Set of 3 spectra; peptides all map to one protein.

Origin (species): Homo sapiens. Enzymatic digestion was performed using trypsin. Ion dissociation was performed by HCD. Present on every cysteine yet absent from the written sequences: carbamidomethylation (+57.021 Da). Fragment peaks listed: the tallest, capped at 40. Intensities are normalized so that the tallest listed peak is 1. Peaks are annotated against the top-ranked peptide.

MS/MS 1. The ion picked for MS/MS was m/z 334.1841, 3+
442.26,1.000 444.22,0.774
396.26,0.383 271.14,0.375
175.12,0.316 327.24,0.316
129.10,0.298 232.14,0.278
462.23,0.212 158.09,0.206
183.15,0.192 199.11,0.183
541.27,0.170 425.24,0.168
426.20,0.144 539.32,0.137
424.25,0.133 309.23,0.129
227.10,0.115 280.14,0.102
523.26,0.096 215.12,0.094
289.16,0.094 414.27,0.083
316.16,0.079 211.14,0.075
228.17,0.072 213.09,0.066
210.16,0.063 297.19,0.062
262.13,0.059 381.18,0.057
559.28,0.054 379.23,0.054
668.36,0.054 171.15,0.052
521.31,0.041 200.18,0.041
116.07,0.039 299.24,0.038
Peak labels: y1-NH3+ 158.09 | y1+ 175.12 | internal PE-CO 199.11 | a2+ 200.18 | b2-H2O+ 210.16 | b2-NH3+ 211.14 | internal DP 213.09 | y2-NH3+ 215.12 | internal PE 227.10 | b2+ 228.17 | y2+ 232.14 | y5-H2O++ 271.14 | y5++ 280.14 | a3+ 299.24 | b3-H2O+ 309.23 | y3-NH3+ 316.16 | b3+ 327.24 | a4+ 414.27 | b4-H2O+ 424.25 | b4-NH3+ 425.24 | b4+ 442.26 | y4-H2O+ 444.22 | y4+ 462.23 | b5-H2O+ 521.31 | b5+ 539.32 | y5-H2O+ 541.27 | y5+ 559.28 | b6+ 668.36
Call: KVVDPETGR
Confidence: confident, 99%

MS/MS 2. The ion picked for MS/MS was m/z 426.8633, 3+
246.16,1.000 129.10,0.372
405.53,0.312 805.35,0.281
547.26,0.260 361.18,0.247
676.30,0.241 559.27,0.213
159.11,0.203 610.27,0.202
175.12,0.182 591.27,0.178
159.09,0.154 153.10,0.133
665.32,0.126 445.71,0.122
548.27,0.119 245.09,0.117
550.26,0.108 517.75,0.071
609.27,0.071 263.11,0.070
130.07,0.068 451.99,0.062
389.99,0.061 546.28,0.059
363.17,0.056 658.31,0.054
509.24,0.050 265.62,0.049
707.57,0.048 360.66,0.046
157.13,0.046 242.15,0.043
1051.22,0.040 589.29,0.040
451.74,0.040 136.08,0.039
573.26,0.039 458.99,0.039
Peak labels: immonium W 159.09 | y1+ 175.12 | b2+ 245.09 | y2+ 246.16 | y4-NH3++ 265.62 | y3+ 361.18 | p-CH4SO+++ 405.53 | y8-NH3++ 509.24 | y8++ 517.75 | y4+ 547.26 | y9-CH4SO++ 559.27 | internal KEEW 573.26 | y9++ 591.27 | y5+ 676.30 | y6+ 805.35
Call: PM[Oxidation]TKEEWDAR
Confidence: confident, 99%

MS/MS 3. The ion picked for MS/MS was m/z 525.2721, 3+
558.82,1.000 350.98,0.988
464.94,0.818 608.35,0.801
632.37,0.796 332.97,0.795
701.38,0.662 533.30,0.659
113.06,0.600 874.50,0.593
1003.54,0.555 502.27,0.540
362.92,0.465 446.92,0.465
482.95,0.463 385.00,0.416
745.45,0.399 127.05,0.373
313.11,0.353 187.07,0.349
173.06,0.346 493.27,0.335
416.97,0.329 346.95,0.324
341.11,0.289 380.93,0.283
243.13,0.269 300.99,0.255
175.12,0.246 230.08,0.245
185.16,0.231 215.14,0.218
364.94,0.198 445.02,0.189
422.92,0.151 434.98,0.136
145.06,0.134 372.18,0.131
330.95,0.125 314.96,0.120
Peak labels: a2+ 145.06 | b2+ 173.06 | y1+ 175.12 | internal GE 187.07 | internal LE-CO 215.14 | b3+ 230.08 | internal LE 243.13 | b4-H2O+ 341.11 | internal LEE 372.18 | y8-H2O++ 493.27 | y8++ 502.27 | y4+ 533.30 | y9++ 558.82 | y10++ 608.35 | y5+ 632.37 | y12++ 701.38 | y6+ 745.45 | y7+ 874.50 | y8+ 1003.54
Call: GDGEVLEEIVTKER
Confidence: confident, 99%

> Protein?
ADP-ribosylation factor-like protein 6-interacting protein 4 (ARL6IP4, Q66PJ3).

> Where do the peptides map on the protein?
PMTKEEWDAR (171-180), KVVDPETGR (186-194), GDGEVLEEIVTKER (200-213).

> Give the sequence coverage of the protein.
Sequence coverage: 33/237 residues, 14%.